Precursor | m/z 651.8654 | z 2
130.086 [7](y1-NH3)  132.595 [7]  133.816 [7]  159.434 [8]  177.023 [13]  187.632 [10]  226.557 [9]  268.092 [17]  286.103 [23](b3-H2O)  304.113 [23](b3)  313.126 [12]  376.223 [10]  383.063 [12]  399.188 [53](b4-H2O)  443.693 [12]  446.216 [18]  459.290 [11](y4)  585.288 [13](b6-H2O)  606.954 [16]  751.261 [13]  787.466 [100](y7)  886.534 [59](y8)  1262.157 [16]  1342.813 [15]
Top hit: [+42.0106]-SSSIVSQLQALK - 0.90
Molecular formula: C56H99N15O20
Error: -2.2 ppm
Measured neutral mass: 1301.716 Da
Residues whose order the peaks leave open: S1-S3, S6-L8, Q9-K12

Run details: Biological source: Arabidopsis thaliana. Recorded for this sample: strain: Col-0; extract: anti-YFP co-immunoprecipitate. Cleavage enzyme: trypsin. Measurements were performed with Q Exactive as the instrument. Processing: isotope clusters collapsed and converted to charge 1; other peaks left as measured.